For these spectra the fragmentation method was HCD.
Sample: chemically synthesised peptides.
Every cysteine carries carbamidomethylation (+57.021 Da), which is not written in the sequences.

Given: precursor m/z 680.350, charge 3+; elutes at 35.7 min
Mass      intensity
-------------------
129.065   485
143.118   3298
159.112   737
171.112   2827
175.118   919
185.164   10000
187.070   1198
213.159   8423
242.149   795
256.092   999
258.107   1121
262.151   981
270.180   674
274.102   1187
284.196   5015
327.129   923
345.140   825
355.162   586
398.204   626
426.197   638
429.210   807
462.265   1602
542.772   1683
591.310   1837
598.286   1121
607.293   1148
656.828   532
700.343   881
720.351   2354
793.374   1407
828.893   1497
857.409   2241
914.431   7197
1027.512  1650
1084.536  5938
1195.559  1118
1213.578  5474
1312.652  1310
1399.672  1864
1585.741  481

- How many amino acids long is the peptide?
  The peptide has 20 residues.

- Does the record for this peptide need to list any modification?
  None to report.

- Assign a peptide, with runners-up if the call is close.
    LVAVAGESVEGLGHEETVSR (0.99)

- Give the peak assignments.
  - 185.164: a2
- 213.159: b2
- 914.431: y8
- 1084.536: y10
- 1213.578: y11
- 284.196: b3
- 143.118: int. VA-CO
- 171.112: int. VA
- 720.351: y6
- 857.409: y7
- 1399.672: y13
- 591.310: y5
- 542.772: y10^2
- 1027.512: y9
- 462.265: y4
- 828.893: y16^2
- 793.374: y15^2
- 1312.652: y12
- 187.070: int. GE
- 274.102: int. GES
- 607.293: y11^2
- 258.107: int. AGE
- 598.286: y11-H2O^2
- 1195.559: y11-H2O
- 256.092: int. GES-H2O
- 262.151: y2
- 175.118: y1
- 700.343: y13^2
- 345.140: int. AGES
- 429.210: y7^2
- 242.149: int. AVA
- 270.180: int. VAV
- 656.828: y12^2
- 129.065: int. AG
- 1585.741: y15

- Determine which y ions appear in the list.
  y1, y2, y4, y5, y6, y7, y8, y9, y10, y11, y12, y13, y15 and y16.

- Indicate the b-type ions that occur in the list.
  b2 and b3.